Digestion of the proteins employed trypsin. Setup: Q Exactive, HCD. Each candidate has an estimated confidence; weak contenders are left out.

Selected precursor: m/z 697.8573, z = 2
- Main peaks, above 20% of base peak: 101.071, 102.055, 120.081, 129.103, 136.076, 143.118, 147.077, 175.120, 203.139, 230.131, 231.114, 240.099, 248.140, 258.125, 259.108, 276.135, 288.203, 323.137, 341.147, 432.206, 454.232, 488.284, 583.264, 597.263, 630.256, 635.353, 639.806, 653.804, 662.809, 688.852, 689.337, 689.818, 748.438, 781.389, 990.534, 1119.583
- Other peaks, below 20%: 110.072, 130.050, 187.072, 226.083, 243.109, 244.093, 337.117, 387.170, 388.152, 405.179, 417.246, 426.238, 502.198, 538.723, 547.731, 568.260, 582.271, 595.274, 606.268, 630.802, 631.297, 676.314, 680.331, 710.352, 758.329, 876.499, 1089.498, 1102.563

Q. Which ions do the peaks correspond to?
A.
y1: 175.120
y2: 288.203
y3: 417.246
y4: 488.284
y5: 635.353
y6: 748.438
y7: 876.499
y8: 990.534
y9: 1119.583
b2: 276.135
b3: 405.179
y9-17: 1102.563
b2-18: 258.125
b2-17: 259.108
b3-18: 387.170
b3-17: 388.152
b4-17: 502.198
b5-17: 630.256
b9-18: 1089.498
a1: 101.071
a2: 248.140
prec-18(2+): 688.852
int EN-18: 226.083
int NQ: 243.109
int EN: 244.093
immonium E: 102.055
immonium F: 120.081

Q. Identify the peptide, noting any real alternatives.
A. QFENQLFAEIR [firm, 99%]

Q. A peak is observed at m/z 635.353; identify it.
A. The peak at m/z 635.353 is y5: the last 5 residues (FAEIR), charge 1+.

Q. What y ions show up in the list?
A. y1, y2, y3, y4, y5, y6, y7, y8 and y9.